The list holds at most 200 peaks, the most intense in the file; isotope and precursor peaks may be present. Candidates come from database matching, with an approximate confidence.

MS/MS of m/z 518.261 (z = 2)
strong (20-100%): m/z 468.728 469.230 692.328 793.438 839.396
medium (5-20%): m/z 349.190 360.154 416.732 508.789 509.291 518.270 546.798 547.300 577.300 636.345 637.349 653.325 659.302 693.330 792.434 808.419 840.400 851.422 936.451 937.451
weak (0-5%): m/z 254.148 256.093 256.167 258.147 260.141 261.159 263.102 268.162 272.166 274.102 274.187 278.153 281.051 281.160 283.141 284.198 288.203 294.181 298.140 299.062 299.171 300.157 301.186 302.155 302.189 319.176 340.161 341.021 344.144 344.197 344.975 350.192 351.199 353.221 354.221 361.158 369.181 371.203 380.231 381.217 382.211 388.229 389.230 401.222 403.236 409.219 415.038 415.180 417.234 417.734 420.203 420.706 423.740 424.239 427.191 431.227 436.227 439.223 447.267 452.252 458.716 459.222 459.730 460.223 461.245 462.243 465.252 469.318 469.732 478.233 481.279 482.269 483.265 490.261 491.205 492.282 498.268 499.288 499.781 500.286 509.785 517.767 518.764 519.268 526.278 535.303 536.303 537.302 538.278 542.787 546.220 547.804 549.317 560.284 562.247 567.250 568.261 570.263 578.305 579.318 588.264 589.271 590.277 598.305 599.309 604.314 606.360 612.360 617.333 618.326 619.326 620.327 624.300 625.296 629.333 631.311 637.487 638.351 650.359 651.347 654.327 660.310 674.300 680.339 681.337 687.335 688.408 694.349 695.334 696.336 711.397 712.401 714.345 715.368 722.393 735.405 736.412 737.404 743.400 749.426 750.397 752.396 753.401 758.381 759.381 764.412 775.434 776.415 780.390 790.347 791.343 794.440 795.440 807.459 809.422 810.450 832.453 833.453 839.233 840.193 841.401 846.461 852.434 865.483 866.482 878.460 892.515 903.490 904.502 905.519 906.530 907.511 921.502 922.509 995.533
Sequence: VPFDVEAMK (confidence 0.99)
Modified residues: none
Molecular formula: C47H74N10O14S
Monoisotopic mass: 1034.5107 Da
Intensity explained: 48%
Backbone bonds with an ion: 7 of 8
Protein: Cysteine desulfurase IscS (iscS, Q1D2G6)
Labelled peaks: 468.728 (y8(2+)), 469.230 (y8(2+) iso1), 839.396 (y7), 692.328 (y6), 936.451 (y8), 840.400 (y7 iso1), 937.451 (y8 iso1), 349.190 (y3), 693.330 (y6 iso1), 577.300 (y5), 659.302 (int PFDVEA), 360.154 (int PFD), 478.233 (y4), 278.153 (y2), 459.222 (b4), 415.180 (int DVEA), 588.264 (int PFDVE), 344.197 (b3), 660.310 (int PFDVEA iso1), 300.157 (int VEA), 578.305 (y5 iso1), 460.223 (y4-18), 589.271 (int PFDVE iso1), 344.144 (int DVE), 469.732 (y8(2+) iso2), 263.102 (int FD), 431.227 (a4), 841.401 (y7 iso2), 350.192 (y3 iso1), 260.141 (y2-18), 420.203 (y7(2+)), 687.335 (b6), 361.158 (int PFD iso1), 420.706 (y7(2+) iso1)
Apparently also in the isolation window: ILIADGASFK, 2+, precursor 517.80. Ions: 294.181 (y2), 452.252 (y4), 624.300 (y6), 695.334 (y7), 808.419 (y8), 921.502 (y9)

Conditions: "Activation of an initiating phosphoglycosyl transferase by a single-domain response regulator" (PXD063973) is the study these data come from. The sample was prepared from Myxococcus xanthus DK 1622. Conditions of this sample: strain: DK1622 background; material: cells. The proteins underwent trypsin digestion. The mass spectrometer used was Orbitrap Exploris 480, with HCD as the fragmentation method.